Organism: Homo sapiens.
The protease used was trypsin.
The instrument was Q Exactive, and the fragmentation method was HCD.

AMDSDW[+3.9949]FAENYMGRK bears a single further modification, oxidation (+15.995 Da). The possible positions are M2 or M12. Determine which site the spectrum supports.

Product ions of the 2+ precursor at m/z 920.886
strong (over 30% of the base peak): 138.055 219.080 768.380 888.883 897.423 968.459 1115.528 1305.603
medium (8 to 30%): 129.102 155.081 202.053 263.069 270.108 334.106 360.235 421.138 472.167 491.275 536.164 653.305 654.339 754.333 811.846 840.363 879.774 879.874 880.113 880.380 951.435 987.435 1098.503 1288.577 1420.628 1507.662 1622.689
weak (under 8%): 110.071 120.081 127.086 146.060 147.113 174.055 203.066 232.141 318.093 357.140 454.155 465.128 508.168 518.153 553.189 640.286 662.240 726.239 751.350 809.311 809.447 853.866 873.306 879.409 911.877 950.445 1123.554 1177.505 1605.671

The assignment to M2 agrees with y(7) at 897.423, y(8) at 968.459 and y(9) at 1115.528, while the assignment to M12 does not. The position is M2, as in AM[+15.9949]DSDW[+3.9949]FAENYMGRK.

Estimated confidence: fairly high
Ion assignments: {"120.081": "F immonium", "129.102": "y(1)-H2O", "147.113": "y(1)", "155.081": "b(2)-CH4SO", "203.066": "internal DS", "219.080": "b(2)", "263.069": "internal M[+15.9949]D", "270.108": "b(3)-CH4SO", "318.093": "internal DSD", "334.106": "b(3)", "357.140": "b(4)-CH4SO", "360.235": "y(3)", "421.138": "b(4)", "465.128": "internal M[+15.9949]DSD", "472.167": "b(5)-CH4SO", "491.275": "y(4)", "508.168": "a(5)", "518.153": "b(5)-H2O", "536.164": "b(5)", "653.305": "y(10) 2+", "654.339": "y(5)", "662.240": "b(6)-CH4SO", "726.239": "b(6)", "751.350": "y(6)-NH3", "754.333": "y(12) 2+", "768.380": "y(6)", "809.311": "b(7)-CH4SO", "811.846": "y(13) 2+", "873.306": "b(7)", "879.409": "y(7)-H2O", "888.883": "p-CH4SO 2+", "897.423": "y(7)", "911.877": "p-H2O 2+", "950.445": "y(8)-H2O", "951.435": "y(8)-NH3", "968.459": "y(8)", "1098.503": "y(9)-NH3", "1115.528": "y(9)", "1288.577": "y(10)-NH3", "1305.603": "y(10)", "1420.628": "y(11)", "1507.662": "y(12)", "1605.671": "y(13)-NH3", "1622.689": "y(13)"}